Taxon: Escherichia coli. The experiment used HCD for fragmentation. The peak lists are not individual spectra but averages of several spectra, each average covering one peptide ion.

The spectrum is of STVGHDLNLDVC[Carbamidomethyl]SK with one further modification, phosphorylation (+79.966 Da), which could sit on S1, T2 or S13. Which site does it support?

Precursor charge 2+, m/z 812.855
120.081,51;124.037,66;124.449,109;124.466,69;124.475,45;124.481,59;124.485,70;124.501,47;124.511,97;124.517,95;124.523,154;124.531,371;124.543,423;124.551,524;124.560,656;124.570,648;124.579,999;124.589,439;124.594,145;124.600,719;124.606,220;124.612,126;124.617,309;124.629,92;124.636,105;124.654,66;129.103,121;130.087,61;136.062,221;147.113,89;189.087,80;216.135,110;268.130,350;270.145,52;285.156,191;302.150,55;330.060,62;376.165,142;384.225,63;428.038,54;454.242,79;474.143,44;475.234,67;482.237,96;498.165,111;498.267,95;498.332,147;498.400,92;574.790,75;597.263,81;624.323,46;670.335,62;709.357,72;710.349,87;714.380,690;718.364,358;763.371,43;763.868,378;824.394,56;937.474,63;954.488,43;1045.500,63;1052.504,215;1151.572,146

It sits on S13: STVGHDLNLDVC[Carbamidomethyl]S[Phospho]K. A fit to b5 at 482.237, b10 at 1052.504 and b11 at 1151.572 is obtained with S13 and not with T2. Checked against b5 at 482.237, b10 at 1052.504 and b11 at 1151.572: S13 fits, no fit for S1.

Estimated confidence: 99%
Labelled peaks:
* 763.868 = precursor-H3PO4++
* 1052.504 = b10
* 1151.572 = b11
* 376.165 = y3-H3PO4
* 129.103 = y1-H2O
* 216.135 = y2-H3PO4
* 482.237 = b5
* 147.113 = y1
* 710.349 = b7
* 597.263 = b6
* 189.087 = b2
* 454.242 = a5
* 475.234 = y4-H3PO4
* 1045.500 = y9-H3PO4
* 937.474 = b9
* 130.087 = y1-NH3
* 824.394 = b8
* 270.145 = b3-H2O
* 474.143 = y3